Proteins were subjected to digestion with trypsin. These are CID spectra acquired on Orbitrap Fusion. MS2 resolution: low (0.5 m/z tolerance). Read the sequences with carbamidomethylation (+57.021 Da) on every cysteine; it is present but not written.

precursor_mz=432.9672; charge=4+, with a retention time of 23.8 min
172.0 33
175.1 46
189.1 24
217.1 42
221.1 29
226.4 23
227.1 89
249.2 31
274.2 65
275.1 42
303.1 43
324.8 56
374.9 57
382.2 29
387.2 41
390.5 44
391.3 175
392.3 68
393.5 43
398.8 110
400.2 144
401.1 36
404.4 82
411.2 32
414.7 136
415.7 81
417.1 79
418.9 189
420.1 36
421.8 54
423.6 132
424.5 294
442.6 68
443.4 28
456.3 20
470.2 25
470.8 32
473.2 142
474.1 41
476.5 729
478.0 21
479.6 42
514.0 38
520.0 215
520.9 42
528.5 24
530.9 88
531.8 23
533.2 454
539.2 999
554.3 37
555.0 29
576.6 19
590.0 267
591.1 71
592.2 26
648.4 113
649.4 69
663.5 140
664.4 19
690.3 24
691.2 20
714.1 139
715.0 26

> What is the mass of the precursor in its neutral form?
M = (m/z − 1.00728) × 4 = 1727.840 Da.

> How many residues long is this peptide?
The peptide has 16 residues.

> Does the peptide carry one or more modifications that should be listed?
The answer is no.

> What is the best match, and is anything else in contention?
GGGMTFAARPQNHEQK
Reliability: 99%

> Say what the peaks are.
590.0 → y(10)++
714.1 → y(12)++
476.5 → y(12)+++
520.0 → y(13)+++
539.2 → y(14)+++
172.0 → b(3)
303.1 → b(4)
404.4 → y(3) or b(5)
533.2 → b(6)-H2O or y(14)-H2O+++
663.5 → y(11)++ or b(13)++

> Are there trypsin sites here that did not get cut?
No missed sites.

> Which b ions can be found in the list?
b3 and b4.

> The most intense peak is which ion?
Peak at m/z 539.2, assigned y(14)+++: the last 14 residues (GMTFAARPQNHEQK), charge 3+.

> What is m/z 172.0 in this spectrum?
The signal at m/z 172.0 corresponds to b(3), namely the first 3 residues (GGG), charge 1+.